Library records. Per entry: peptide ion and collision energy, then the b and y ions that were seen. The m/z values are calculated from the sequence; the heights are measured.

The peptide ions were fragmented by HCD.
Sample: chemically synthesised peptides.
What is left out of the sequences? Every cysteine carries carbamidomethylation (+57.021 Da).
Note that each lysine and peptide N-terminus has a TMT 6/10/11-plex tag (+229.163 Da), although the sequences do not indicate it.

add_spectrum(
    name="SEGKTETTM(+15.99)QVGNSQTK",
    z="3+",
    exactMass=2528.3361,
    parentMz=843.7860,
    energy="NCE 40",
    mz=[317.202,376.276,430.766,446.245,477.323,481.290,545.811,596.335,605.382,646.859,692.414,720.376,784.406,784.893,806.457,860.524,863.478,961.572,962.547,1090.615,1191.662,1292.710],
    int=[16,52,11,25,57,8,44,27,26,44,42,11,12,14,22,7,100,6,35,24,10,7],
    label=["b1","y1","b4(2+)","b2","y2","b5(2+)","b6(2+)","b7(2+)","y3","b8(2+)","y4","b9(2+)","b10(2+)","y12(2+)","y5","b4","y6","b5","y7","b6","b7","b8"]
)

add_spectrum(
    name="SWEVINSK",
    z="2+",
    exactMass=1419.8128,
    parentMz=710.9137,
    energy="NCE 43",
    mz=[317.202,376.276,463.308,503.282,577.351,632.324,690.435,731.393,789.503,844.477,918.546,958.520,1045.552,1104.625],
    int=[62,25,28,25,35,100,24,42,10,11,5,5,1,3],
    label=["b1","y1","y2","b2","y3","b3","y4","b4","y5","b5","y6","b6","b7","y7"]
)

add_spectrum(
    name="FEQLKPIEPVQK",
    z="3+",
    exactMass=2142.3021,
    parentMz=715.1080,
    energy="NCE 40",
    mz=[376.276,377.239,504.334,506.281,552.845,601.371,603.403,634.340,657.913,698.950,700.456,722.434,747.424,755.492,770.961,819.521,820.495,829.498,884.043,884.524,942.582,1039.635,1104.682,1201.734,1314.819,1443.861],
    int=[36,17,38,33,68,8,10,49,16,8,100,22,30,2,7,3,4,20,2,6,4,50,16,2,3,5],
    label=["y1","b1","y2","b2","b5(2+)","b6(2+)","y3","b3","b7(2+)","y8(2+)","y4","b8(2+)","b4","y9(2+)","b9(2+)","y10(2+)","b10(2+)","y5","y11(2+)","b11(2+)","y6","y7","b5","b6","b7","b8"]
)

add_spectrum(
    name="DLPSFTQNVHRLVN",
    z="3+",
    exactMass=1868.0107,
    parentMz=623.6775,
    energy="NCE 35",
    mz=[133.061,319.690,345.197,458.281,501.314,540.799,555.334,638.373,642.366,684.859,737.442,762.918,789.434,851.485,890.482,979.543,1018.541,1080.591,1132.584],
    int=[15,8,37,81,23,5,8,63,100,7,26,15,69,37,23,17,7,8,12],
    label=["y1","y5(2+)","b1","b2","y4","y9(2+)","b3","y5","b4","b10(2+)","y6","y13(2+)","b5","y7","b6","y8","b7","y9","b8"]
)